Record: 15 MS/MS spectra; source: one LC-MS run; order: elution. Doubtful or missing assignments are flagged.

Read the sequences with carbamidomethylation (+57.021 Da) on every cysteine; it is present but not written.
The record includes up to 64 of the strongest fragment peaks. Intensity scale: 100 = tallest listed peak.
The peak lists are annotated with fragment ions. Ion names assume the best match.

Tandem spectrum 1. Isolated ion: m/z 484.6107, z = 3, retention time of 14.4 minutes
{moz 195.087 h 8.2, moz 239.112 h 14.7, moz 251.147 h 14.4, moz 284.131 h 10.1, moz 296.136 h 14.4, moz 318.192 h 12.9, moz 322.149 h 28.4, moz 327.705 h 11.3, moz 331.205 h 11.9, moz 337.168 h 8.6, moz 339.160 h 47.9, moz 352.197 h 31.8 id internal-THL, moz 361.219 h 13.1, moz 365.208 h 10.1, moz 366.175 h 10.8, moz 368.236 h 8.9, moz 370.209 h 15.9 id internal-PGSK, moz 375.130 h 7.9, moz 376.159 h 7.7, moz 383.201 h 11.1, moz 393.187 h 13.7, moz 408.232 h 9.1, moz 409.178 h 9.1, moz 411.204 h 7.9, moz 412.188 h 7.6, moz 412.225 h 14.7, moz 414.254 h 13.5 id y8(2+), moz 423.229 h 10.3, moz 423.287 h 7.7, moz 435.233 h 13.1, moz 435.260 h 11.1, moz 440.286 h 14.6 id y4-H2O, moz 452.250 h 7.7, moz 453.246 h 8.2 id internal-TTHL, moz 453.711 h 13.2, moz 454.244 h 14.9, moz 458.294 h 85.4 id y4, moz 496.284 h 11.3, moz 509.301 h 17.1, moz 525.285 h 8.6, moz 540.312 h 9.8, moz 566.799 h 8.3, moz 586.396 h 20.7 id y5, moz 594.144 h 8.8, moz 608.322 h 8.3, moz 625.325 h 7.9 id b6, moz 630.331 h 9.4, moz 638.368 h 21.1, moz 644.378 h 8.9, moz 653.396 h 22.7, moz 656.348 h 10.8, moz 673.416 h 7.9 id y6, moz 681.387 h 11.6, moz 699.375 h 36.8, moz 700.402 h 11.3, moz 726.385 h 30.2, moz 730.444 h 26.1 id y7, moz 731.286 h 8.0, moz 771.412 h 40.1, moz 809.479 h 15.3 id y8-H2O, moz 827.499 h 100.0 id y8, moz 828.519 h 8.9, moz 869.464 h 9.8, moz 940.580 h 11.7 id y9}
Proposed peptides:
  TATTHLPGSKPTLK 0.90

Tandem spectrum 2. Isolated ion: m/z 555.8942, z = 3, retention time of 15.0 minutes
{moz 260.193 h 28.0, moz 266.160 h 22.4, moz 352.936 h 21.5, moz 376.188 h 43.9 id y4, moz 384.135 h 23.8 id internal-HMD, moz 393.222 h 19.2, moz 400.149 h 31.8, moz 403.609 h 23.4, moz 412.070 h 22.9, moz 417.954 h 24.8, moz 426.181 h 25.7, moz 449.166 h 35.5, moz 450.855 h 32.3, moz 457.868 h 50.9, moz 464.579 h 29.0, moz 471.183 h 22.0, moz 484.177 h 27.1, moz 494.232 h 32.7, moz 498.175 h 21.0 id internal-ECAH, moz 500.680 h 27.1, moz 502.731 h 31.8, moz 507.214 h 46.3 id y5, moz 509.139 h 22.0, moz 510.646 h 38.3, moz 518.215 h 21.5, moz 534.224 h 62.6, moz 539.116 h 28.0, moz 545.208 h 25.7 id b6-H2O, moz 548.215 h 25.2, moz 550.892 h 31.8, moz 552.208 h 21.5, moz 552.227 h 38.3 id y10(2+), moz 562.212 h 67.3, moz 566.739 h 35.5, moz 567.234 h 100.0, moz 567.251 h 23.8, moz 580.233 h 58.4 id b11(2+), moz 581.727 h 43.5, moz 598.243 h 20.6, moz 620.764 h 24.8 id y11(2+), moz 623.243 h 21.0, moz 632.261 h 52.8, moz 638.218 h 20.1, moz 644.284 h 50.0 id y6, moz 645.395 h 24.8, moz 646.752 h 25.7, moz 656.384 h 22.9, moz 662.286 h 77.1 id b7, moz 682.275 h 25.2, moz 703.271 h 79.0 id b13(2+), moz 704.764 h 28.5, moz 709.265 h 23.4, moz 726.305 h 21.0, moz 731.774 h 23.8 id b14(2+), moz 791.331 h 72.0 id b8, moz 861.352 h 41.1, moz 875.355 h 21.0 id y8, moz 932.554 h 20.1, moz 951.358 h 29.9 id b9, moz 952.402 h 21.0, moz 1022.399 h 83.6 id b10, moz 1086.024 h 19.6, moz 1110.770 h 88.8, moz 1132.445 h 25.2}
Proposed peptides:
  [Gln->pyro-Glu]-QGEGAHVECAHMDGGK 0.99

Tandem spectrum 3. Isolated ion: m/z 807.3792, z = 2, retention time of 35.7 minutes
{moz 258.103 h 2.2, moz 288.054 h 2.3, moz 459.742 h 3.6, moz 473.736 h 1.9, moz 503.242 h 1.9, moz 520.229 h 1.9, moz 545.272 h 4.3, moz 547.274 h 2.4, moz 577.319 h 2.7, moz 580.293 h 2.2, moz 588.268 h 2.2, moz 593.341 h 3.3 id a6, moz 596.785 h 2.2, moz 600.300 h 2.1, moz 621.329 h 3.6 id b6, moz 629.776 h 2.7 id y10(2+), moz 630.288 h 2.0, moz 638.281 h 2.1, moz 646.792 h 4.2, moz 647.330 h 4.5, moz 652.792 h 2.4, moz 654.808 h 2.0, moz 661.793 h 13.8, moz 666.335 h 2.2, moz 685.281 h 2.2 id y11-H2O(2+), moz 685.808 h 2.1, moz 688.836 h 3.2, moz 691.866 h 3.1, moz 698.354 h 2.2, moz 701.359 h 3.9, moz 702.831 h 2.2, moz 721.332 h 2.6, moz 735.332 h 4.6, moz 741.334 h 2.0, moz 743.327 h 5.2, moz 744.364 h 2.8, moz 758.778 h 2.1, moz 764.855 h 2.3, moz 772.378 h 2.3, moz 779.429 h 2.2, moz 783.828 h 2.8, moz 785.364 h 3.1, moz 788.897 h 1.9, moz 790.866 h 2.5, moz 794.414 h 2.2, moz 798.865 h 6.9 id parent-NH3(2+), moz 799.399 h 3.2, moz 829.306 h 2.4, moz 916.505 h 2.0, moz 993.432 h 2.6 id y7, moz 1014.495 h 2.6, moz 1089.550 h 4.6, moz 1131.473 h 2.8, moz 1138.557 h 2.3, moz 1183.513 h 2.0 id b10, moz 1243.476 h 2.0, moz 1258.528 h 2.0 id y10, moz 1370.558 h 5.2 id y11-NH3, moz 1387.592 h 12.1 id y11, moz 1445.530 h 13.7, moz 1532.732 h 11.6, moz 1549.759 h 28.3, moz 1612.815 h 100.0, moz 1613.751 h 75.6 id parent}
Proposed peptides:
  LLEGAHWM[Oxidation]DNHFK 0.90

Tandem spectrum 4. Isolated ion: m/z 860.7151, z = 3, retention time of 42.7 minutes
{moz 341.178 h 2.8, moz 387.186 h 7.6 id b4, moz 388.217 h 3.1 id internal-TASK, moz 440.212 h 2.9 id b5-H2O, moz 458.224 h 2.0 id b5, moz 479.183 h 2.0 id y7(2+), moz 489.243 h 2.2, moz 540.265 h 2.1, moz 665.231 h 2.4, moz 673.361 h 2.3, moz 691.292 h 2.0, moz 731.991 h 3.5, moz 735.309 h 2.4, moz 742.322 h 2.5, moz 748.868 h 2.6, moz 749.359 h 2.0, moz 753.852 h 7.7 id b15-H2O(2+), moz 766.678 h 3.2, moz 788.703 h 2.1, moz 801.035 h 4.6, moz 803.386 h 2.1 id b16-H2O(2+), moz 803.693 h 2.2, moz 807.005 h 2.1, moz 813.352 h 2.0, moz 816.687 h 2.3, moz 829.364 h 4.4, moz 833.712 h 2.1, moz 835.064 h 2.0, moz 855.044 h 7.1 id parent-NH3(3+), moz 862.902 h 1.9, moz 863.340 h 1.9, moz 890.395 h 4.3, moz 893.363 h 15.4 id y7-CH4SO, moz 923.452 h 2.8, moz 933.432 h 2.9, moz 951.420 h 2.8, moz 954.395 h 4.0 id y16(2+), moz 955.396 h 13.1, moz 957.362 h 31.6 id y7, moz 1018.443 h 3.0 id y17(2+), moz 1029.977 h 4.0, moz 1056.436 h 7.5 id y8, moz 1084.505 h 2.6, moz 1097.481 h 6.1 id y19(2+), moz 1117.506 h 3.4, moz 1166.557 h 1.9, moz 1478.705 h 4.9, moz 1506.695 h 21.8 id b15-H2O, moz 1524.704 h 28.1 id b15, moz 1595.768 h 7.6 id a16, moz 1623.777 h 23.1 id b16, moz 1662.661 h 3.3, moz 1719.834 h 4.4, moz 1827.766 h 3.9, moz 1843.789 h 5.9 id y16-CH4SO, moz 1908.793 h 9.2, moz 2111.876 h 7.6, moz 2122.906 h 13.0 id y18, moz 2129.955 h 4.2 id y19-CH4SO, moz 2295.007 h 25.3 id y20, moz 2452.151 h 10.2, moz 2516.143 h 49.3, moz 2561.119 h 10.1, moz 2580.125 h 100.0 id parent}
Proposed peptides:
  DGITASKPEGTGWSHVPM[Oxidation]CM[Oxidation]QMK 0.40
  DGITASKPEGTGWSHVPM[Oxidation]CMQM[Oxidation]K 0.30
  DGITASKPEGTGWSHVPMCM[Oxidation]QM[Oxidation]K 0.20

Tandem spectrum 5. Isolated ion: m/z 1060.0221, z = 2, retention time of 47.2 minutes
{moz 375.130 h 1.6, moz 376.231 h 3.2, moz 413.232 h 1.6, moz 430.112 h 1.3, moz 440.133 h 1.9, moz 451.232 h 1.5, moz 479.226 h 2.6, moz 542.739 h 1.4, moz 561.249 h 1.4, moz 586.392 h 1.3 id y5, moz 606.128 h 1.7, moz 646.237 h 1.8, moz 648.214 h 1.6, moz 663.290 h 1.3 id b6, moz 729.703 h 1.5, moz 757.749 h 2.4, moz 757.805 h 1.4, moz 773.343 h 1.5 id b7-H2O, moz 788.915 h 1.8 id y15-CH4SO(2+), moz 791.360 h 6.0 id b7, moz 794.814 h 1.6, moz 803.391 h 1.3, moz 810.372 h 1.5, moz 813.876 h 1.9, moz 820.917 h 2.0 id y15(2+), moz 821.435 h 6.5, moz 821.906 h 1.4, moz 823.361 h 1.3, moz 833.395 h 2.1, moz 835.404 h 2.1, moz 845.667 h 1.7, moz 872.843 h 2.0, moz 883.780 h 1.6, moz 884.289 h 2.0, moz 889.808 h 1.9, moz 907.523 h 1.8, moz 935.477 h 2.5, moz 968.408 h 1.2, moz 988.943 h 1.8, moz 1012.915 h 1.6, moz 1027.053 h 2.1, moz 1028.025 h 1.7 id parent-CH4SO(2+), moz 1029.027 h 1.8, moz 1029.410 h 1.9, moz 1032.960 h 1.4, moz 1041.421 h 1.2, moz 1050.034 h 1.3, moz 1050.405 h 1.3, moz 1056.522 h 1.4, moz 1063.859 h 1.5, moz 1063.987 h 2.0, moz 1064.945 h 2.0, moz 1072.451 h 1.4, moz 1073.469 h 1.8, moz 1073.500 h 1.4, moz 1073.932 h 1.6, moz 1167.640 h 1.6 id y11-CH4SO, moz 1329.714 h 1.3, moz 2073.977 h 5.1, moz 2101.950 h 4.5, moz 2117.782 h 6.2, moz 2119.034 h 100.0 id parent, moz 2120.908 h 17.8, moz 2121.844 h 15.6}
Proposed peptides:
  YSVEPSQPM[Oxidation]GQEPSQVVIK 0.60
  none of these 0.40

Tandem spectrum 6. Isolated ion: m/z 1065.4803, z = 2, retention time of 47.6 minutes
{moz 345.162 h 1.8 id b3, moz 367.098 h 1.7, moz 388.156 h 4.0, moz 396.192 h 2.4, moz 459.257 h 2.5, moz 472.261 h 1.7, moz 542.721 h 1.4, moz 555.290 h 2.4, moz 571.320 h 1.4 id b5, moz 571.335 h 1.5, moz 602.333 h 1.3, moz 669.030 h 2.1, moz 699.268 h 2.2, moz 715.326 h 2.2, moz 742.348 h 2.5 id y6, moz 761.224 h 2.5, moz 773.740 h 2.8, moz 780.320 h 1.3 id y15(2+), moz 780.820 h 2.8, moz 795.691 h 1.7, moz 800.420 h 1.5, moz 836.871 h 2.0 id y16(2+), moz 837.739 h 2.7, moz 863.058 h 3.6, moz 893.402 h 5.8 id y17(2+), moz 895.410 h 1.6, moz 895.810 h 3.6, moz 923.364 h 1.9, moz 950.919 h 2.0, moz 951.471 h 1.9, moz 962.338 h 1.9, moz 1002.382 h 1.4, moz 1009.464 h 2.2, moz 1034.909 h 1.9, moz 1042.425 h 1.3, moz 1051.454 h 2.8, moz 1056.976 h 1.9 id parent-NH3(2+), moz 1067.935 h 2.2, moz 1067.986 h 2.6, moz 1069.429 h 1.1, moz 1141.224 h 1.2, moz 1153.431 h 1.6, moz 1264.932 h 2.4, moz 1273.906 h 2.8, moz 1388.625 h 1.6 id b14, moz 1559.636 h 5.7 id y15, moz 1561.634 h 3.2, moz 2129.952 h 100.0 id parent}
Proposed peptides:
  NVMLLPMGSSDDGAHSQNEK 0.60
  none of these 0.40

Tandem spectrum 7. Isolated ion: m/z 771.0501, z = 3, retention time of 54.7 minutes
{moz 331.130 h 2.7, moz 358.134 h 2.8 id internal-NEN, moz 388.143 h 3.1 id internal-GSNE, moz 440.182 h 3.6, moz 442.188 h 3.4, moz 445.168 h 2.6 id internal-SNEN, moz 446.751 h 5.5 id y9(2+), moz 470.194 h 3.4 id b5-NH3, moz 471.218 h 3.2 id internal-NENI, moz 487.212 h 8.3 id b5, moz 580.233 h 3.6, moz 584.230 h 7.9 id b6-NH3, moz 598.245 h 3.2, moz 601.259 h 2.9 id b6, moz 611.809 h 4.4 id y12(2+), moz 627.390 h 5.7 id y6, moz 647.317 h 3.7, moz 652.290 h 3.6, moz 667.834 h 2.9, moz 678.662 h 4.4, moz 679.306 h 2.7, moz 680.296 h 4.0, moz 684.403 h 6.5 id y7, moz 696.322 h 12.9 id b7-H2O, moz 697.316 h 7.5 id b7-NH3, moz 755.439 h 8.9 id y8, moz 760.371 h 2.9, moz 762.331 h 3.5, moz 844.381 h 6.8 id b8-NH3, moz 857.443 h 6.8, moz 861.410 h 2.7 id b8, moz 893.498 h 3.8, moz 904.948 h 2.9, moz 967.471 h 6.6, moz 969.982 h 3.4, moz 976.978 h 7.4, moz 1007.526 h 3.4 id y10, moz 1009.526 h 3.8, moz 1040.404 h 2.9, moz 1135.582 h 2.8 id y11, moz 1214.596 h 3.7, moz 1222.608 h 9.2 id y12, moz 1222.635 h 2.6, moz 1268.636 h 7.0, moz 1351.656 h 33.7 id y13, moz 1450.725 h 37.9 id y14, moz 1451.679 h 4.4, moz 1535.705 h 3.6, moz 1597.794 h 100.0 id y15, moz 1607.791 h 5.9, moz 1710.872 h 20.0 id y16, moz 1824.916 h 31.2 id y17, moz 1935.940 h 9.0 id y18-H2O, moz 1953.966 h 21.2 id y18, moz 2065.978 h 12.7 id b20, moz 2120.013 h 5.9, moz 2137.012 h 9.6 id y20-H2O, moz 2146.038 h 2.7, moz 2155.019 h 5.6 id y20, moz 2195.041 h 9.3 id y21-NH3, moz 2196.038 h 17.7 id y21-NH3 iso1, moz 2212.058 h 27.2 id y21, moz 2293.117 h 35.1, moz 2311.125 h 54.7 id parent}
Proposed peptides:
  VGSNENIFVESQDHAGGPLNVK 0.99

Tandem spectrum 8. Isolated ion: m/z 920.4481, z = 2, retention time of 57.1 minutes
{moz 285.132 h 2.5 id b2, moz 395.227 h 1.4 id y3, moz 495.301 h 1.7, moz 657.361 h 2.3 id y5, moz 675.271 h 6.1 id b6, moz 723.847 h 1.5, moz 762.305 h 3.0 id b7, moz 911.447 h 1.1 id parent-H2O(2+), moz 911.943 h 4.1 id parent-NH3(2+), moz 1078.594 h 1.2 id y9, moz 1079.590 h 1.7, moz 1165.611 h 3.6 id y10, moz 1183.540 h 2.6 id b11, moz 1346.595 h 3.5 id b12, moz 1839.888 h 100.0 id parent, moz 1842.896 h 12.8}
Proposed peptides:
  HFSSTDSPPNIYVFTK 0.90

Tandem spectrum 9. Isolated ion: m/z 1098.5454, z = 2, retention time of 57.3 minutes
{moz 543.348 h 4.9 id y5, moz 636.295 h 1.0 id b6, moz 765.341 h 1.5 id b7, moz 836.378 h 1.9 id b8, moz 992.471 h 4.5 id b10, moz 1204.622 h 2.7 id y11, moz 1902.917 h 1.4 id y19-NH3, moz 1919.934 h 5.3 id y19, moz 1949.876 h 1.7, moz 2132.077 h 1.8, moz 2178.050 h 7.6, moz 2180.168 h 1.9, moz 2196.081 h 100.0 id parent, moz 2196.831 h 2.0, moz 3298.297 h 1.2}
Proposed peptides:
  YITGSNEAGVNIDM[Oxidation]TAPVTVK 0.90

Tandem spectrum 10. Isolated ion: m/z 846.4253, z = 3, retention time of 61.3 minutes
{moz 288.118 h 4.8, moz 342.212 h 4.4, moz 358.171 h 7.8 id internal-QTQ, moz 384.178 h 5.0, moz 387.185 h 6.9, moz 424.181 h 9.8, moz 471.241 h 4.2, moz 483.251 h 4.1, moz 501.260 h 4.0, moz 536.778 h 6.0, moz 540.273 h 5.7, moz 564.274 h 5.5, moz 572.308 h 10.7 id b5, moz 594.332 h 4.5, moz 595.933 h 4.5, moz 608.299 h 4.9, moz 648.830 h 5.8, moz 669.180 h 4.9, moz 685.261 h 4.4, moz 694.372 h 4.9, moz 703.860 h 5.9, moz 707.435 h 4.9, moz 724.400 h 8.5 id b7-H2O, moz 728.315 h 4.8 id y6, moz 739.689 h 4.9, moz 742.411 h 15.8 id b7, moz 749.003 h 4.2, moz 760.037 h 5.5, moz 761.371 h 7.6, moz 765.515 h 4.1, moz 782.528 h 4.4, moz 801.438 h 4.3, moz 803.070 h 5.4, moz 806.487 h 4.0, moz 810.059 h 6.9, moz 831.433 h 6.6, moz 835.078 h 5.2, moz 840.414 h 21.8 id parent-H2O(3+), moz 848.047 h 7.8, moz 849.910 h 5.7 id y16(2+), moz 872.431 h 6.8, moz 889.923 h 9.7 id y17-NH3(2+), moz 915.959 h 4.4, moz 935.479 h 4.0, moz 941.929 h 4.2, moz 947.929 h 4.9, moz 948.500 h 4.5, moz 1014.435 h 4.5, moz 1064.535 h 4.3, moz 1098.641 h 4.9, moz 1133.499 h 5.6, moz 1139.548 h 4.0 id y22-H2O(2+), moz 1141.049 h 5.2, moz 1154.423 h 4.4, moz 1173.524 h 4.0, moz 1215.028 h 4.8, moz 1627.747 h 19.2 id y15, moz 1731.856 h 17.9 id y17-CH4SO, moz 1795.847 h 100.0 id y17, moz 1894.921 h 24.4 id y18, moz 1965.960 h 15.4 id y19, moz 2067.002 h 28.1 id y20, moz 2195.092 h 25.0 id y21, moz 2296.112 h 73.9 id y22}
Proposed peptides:
  IQTQTAVPAPTNLNFGGVGPDHM[Oxidation]R 0.90

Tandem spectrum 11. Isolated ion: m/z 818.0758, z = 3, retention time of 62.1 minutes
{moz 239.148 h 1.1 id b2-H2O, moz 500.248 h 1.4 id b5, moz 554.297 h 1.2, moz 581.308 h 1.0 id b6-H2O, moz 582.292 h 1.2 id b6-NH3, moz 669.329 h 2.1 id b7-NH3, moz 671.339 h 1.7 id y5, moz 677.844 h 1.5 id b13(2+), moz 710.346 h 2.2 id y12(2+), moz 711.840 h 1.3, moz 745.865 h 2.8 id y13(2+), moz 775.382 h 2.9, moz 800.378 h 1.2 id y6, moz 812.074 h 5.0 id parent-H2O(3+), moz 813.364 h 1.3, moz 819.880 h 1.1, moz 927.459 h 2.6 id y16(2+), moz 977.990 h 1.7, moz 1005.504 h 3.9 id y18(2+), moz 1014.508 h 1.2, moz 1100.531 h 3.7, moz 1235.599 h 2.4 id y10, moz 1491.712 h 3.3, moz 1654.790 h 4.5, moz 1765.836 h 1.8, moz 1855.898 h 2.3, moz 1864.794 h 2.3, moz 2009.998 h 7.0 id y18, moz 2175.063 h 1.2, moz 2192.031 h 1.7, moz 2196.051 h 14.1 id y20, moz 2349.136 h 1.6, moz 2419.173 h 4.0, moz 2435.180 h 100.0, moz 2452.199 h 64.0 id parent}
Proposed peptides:
  QKGEGVSLYAPSHGLQEVYFDK 0.90

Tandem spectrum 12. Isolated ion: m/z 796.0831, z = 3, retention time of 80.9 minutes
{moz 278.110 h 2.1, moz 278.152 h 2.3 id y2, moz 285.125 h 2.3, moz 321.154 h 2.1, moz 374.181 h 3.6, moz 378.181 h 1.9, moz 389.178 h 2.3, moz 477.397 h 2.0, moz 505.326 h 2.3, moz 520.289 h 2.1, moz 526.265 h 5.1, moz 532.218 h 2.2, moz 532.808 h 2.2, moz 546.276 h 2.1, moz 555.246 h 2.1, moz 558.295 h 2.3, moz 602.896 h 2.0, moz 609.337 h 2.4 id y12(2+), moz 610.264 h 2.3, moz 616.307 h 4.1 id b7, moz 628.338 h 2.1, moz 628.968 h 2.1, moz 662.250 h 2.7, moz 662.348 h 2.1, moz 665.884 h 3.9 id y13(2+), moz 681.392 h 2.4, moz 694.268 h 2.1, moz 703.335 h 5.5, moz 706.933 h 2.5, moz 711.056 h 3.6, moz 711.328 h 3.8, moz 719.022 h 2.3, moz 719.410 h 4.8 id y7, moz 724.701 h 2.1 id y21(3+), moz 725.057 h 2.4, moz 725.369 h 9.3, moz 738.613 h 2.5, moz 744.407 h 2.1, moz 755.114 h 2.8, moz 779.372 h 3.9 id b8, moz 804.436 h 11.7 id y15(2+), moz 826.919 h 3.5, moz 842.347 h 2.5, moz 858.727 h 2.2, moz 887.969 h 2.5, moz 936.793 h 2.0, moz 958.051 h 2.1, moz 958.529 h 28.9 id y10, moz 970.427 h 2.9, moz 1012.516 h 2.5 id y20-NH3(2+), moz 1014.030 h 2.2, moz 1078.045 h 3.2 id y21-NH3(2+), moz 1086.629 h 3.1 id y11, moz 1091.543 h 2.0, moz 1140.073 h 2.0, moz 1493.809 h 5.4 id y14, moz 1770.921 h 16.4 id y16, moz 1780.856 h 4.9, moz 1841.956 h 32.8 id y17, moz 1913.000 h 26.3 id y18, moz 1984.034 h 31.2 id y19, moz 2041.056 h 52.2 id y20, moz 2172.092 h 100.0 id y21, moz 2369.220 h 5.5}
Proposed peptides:
  TLMGAAAYNYIMKPAASGALIMK 0.99

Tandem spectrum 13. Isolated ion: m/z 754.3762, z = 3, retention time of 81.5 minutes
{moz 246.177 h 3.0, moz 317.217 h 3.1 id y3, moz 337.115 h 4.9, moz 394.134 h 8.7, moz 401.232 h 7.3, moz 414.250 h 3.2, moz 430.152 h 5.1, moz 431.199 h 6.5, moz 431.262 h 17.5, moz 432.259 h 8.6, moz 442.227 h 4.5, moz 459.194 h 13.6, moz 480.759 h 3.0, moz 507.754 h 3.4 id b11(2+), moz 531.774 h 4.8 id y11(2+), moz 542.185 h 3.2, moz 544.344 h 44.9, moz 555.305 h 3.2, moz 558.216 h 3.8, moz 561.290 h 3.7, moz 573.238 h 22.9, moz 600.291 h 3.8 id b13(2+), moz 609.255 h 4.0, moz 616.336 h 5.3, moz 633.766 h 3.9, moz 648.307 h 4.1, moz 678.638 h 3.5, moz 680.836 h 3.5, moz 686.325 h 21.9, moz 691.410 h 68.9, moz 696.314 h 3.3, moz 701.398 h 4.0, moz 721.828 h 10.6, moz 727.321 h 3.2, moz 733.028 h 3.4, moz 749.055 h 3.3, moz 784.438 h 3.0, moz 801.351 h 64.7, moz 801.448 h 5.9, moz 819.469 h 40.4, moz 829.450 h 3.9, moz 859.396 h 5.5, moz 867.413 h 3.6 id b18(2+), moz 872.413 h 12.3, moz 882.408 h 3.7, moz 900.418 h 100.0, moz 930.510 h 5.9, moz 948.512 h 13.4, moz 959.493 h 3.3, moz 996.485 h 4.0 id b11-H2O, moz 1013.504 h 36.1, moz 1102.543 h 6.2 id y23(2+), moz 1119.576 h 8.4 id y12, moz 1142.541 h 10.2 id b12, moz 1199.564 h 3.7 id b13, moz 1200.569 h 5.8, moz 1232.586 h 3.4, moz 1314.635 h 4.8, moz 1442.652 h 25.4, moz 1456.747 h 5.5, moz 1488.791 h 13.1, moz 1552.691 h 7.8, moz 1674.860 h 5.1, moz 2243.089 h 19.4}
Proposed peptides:
  GAMGIKGDQGVQGSSGM[Oxidation]RGGPGLK 0.30
  none of these 0.70

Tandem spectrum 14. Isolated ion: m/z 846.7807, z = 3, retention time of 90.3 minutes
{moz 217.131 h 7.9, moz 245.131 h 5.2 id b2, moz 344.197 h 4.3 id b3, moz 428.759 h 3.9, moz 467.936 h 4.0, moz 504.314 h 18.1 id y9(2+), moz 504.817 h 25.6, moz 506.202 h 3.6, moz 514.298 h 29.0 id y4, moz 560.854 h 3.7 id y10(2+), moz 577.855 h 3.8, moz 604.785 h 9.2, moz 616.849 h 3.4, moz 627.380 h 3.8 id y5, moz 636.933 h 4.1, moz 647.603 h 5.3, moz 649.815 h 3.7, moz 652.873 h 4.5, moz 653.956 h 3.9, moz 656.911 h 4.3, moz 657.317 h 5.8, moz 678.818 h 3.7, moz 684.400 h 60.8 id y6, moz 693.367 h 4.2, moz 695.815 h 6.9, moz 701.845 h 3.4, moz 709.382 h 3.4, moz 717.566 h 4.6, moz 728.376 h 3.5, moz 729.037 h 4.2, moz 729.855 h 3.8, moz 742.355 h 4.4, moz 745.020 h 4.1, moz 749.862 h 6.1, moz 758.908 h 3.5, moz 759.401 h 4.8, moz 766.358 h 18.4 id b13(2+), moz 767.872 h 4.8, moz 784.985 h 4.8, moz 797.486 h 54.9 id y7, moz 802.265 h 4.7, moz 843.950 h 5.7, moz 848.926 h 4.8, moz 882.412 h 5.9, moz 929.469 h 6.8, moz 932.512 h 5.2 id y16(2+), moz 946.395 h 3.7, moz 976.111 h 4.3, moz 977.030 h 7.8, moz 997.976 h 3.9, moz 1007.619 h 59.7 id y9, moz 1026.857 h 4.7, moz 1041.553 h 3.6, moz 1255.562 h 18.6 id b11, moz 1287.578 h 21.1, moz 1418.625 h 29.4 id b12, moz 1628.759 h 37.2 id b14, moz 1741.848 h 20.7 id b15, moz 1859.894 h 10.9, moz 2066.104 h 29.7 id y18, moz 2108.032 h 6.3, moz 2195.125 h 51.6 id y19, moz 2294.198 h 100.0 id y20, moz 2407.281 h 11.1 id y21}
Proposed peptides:
  MIVEDSSLNHEYLPILGLPELR 0.99

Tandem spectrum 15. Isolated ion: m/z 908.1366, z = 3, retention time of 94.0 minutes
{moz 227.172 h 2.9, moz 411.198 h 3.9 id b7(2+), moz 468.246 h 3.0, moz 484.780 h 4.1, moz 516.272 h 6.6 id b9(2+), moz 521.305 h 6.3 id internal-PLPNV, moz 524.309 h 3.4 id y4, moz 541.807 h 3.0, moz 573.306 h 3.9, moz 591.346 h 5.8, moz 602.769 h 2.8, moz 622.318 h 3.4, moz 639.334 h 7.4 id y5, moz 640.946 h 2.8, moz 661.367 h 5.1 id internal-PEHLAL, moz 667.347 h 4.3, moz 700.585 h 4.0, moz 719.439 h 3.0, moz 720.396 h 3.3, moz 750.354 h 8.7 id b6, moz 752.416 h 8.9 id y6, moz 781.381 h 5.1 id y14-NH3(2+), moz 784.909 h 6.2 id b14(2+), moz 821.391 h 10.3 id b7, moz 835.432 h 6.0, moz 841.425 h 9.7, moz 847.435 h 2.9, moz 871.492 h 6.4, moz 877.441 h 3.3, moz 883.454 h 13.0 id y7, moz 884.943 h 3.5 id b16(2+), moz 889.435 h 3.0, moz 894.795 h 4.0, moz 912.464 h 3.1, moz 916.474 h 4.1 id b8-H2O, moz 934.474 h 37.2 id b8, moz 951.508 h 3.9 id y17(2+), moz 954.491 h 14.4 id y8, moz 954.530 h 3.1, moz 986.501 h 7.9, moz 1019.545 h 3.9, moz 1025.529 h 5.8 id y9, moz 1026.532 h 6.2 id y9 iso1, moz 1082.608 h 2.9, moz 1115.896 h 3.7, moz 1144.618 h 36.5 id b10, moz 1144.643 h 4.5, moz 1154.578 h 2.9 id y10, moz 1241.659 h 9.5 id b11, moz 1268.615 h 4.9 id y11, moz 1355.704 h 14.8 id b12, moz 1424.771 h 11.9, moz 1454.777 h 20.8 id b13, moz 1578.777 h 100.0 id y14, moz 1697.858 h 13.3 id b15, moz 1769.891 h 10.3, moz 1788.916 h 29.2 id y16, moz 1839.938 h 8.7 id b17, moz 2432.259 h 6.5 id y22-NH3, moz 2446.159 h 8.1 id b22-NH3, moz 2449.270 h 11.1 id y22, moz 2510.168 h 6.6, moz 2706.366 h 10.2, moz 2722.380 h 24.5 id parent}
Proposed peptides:
  SWPEHLALPLPNVNEAAMLDYTLK 0.99

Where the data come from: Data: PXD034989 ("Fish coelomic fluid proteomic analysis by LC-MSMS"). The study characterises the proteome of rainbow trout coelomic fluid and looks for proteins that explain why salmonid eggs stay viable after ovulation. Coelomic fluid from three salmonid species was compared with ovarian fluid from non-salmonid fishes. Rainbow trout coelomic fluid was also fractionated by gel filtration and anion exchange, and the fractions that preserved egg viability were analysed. The protease here was trypsin. Note that the instrument was timsTOF Pro.